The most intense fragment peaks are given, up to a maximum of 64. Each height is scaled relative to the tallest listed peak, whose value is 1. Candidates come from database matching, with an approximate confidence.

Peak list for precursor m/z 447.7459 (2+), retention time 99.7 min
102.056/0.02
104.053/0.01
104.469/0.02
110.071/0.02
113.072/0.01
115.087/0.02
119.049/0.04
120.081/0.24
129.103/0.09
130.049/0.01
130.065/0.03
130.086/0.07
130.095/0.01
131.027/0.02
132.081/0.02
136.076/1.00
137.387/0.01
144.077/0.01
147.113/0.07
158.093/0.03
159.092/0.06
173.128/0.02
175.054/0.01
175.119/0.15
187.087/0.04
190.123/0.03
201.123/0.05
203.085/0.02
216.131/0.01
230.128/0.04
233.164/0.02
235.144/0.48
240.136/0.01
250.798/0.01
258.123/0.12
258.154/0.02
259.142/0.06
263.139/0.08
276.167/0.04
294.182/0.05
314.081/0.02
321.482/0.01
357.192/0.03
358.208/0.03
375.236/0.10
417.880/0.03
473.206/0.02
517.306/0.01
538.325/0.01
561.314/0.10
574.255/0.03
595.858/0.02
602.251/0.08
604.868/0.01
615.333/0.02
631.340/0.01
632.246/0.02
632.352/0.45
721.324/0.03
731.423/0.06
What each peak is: {"136.076": "imm(Y)", "235.144": "a2", "632.352": "y5", "175.119": "y1", "258.123": "int(AW)", "561.314": "y4", "375.236": "y3", "263.139": "b2", "259.142": "y2-NH3", "731.423": "y6", "159.092": "imm(W)", "201.123": "int(VT)", "230.128": "int(AW-CO)", "276.167": "y2", "358.208": "y3-NH3", "158.093": "y1-NH3", "357.192": "int(VAW)", "258.154": "y2-H2O", "173.128": "int(VT-CO)"}
Sequence: YVAWVTR (99%)
Modified residues: none | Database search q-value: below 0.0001 | Taxon: Bordetella bronchiseptica | Residues whose order the peaks leave open: none

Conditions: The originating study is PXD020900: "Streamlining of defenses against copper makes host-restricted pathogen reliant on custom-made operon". Sample source (organism): Bordetella bronchiseptica. Sample details: material: cells; medium: Stainer-Scholte medium. Proteins were proteolysed with trypsin. The instrument in this experiment was Q Exactive.